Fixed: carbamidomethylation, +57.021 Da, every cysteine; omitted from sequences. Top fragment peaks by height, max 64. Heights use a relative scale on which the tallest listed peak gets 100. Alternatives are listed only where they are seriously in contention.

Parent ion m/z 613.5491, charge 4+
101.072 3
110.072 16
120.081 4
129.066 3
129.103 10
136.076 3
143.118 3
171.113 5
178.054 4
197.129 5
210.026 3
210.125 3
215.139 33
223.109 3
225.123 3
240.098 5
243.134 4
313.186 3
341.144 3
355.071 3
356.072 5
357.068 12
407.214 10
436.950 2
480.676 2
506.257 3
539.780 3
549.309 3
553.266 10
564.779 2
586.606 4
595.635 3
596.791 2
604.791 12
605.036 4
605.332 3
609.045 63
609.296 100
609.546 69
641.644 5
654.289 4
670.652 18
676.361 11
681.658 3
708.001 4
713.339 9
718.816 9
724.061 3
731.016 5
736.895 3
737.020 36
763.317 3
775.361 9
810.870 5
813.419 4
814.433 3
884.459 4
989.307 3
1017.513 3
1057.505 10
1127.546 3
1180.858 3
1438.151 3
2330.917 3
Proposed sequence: EIAQSHRDMEQELAHAVNASSK
How sure: 90%
Modified residues: none
Formula: C100H163N33O37S
Precursor error: +2.6 ppm
Matched intensity: 73%
Source protein: Diacylglycerol kinase delta (DGKD, Q16760)
Species: Homo sapiens
Precursor neutral mass: 2450.167 Da
Explained peaks:
* 506.26 = y5
* 676.36 = y7
* 813.42 = y8
* 407.21 = y8++
* 884.46 = y9
* 641.64 = y17+++
* 670.65 = y18+++
* 713.34 = y19+++
* 737.02 = y20+++
* 243.13 = b2
* 129.10 = y1-H2O
* 225.12 = b2-H2O
* 654.29 = b11-H2O++
* 718.82 = b12-H2O++
* 775.36 = b13-H2O++
* 810.87 = b14-H2O++
* 215.14 = a2
* 609.05 = p-H2O++++
* 609.30 = p-NH3++++
* 143.12 = int AV-CO
* 171.11 = int AV
* 313.19 = int IAQ
* 101.07 = imm Q
* 110.07 = imm H
* 609.55 = p-NH3++++ isotope

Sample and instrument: The sample was prepared from Homo sapiens. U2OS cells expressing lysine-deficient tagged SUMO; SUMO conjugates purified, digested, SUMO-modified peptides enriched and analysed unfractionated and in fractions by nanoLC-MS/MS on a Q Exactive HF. Experimental condition: strain: U2OS; material: cells; method: Q Exactive HF; fraction: F3. For digestion, trypsin was used. The data were collected using HCD fragmentation.